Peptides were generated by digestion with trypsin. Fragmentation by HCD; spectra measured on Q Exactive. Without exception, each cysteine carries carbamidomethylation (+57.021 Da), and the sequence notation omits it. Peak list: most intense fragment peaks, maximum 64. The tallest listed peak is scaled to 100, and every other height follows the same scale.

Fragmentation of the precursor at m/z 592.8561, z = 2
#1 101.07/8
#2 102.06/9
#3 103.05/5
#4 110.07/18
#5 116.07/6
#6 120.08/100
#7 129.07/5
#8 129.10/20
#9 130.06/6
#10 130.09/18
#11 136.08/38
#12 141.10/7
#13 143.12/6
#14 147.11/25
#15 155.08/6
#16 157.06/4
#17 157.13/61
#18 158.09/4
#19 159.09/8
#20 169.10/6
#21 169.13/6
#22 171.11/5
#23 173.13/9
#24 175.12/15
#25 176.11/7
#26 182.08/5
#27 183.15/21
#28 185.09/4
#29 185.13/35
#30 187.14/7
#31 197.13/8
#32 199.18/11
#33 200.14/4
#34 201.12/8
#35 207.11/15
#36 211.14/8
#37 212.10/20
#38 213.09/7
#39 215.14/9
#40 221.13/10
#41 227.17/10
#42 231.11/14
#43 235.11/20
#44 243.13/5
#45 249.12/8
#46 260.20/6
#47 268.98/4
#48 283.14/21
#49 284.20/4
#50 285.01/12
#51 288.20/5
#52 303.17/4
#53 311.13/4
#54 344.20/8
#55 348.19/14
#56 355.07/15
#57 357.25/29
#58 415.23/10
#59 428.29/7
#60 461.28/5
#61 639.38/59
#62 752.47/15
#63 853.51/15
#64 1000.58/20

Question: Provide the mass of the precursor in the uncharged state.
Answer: With 1.00728 as the proton mass, (m/z − 1.00728) × 2 = 1183.698 Da.

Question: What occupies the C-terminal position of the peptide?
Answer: Lysine, K.

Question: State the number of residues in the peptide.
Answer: 11 residues in total.

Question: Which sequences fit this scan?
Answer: AIFTLPNAPIK
Estimated confidence: 99%

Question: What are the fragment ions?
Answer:
- imm(F), 120.08
- y(1)-H2O, 129.10
- y(1)-NH3, 130.09
- internal AP-CO, 141.10
- y(1), 147.11
- a(2), 157.13
- internal AP, 169.10
- internal LP-CO, 183.15
- b(2), 185.13
- internal TL-CO, 187.14
- internal TL-H2O, 197.13
- internal LP, 211.14
- internal PN, 212.10
- internal TL, 215.14
- internal FT-CO, 221.13
- internal FT-H2O, 231.11
- internal FT, 249.12
- y(2), 260.20
- internal PNA, 283.14
- y(3), 357.25
- b(4)-H2O, 415.23
- y(4), 428.29
- y(6), 639.38
- y(7), 752.47
- y(8), 853.51
- y(9), 1000.58

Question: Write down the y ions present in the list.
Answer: y1, y2, y3, y4, y6, y7, y8 and y9.

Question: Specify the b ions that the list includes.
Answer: b2.

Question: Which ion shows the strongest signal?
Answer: That's imm(F) at m/z 120.08, in other words the immonium ion of phenylalanine.

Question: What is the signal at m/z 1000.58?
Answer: Ion y(9) is the peak at m/z 1000.58: the last 9 residues (FTLPNAPIK), charge 1+.